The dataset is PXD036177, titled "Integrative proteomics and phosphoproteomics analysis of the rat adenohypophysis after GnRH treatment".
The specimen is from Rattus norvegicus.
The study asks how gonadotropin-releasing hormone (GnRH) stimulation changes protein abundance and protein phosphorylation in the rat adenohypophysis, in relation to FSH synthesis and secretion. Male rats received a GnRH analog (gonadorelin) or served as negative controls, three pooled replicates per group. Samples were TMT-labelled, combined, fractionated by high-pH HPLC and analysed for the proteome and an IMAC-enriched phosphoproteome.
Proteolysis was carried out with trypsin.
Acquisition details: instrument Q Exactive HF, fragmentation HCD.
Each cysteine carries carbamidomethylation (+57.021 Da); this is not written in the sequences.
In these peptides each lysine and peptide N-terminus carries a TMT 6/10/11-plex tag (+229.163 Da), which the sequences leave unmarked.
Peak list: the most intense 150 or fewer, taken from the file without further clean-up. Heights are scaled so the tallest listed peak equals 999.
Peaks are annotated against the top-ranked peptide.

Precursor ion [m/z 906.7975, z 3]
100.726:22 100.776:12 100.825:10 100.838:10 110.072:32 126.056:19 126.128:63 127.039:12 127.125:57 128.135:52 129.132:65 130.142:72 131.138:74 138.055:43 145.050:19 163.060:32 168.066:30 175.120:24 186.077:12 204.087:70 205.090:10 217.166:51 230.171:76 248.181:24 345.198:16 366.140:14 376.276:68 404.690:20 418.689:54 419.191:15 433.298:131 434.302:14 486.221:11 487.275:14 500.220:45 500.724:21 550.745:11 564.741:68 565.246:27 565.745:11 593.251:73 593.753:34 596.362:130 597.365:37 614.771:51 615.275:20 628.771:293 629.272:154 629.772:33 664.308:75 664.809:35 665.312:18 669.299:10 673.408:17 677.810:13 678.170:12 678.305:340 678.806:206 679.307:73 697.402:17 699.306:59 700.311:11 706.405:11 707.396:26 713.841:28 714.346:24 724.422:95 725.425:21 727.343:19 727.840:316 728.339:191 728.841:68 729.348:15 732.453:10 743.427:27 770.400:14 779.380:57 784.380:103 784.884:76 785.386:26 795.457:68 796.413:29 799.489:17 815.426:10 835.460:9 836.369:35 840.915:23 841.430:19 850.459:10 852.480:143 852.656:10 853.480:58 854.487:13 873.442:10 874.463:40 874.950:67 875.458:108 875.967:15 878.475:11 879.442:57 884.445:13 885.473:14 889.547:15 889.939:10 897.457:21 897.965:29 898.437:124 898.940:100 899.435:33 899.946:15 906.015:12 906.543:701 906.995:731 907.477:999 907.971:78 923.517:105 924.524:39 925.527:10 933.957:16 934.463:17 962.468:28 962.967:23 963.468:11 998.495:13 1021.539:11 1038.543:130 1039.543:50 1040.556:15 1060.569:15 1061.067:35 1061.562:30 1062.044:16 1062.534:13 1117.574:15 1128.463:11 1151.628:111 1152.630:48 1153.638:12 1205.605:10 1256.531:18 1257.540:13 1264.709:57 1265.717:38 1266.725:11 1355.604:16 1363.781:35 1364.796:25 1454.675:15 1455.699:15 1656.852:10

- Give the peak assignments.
  376.276 y1 +K, 433.298 y2 +G, 596.362 y3 +Y, 724.422 y4 +Q, 795.457 y5 +A, 852.480 y6 +G, 923.517 y7 +A, 1038.543 y8 +D, 1151.628 y9 +L, 1264.709 y10 +I, 1363.781 y11 +V, 345.198 b1 +D, 699.306 b4 +GCH, 836.369 b5 +H, 418.689 b5++, 500.220 b6++ +Y, 564.741 b7++ +E, 593.251 b8++ +G, 1256.531 b9 +A, 628.771 b9++, 1355.604 b10 +V, 678.305 b10++, 1454.675 b11 +V, 727.840 b11++, 784.380 b12++ +I, 898.437 b14++ +LD, 933.957 b15++ +A, 962.468 b16++ +G, 706.405 y4-H2O, 707.396 y4-NH3, 835.460 y6-NH3, 669.299 b10-H2O++, 110.072 imm H, 230.171 cleaved tag, 126.128 reporter, 127.125 reporter, 128.135 reporter, 129.132 reporter, 130.142 reporter, 131.138 reporter, 419.191 b5++ M+1, 434.302 y2 M+1, 500.724 b6++ M+1, 565.246 b7++ M+1, 565.745 b7++ M+2, 593.753 b8++ M+1, 597.365 y3 M+1, 629.272 b9++ M+1, 629.772 b9++ M+2, 678.806 b10++ M+1, 679.307 b10++ M+2, 700.311 b4 M+1, 725.425 y4 M+1, 728.339 b11++ M+1, 728.841 b11++ M+2, 729.348 b11++ M+3, 784.884 b12++ M+1, 785.386 b12++ M+2, 853.480 y6 M+1, 854.487 y6 M+2, 898.940 b14++ M+1, 899.435 b14++ M+2, 924.524 y7 M+1, 925.527 y7 M+2, 934.463 b15++ M+1, 962.967 b16++ M+1, 963.468 b16++ M+2, 1039.543 y8 M+1, 1040.556 y8 M+2, 1152.630 y9 M+1, 1153.638 y9 M+2, 1257.540 b9 M+1, 1265.717 y10 M+1, 1266.725 y10 M+2, 1364.796 y11 M+1

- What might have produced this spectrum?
  DGCHHYEGAVVILDAGAQYGK
Match confidence: 0.99

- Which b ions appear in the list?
  b1, b4, b5, b6, b7, b8, b9, b10, b11, b12, b14, b15 and b16.

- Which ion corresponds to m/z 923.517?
  m/z 923.517 represents y7, namely the last 7 residues (AGAQYGK), charge 1+.

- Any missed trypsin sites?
  None.

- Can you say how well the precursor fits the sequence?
  The calculated m/z is 906.7952, so the error is +2.6 ppm.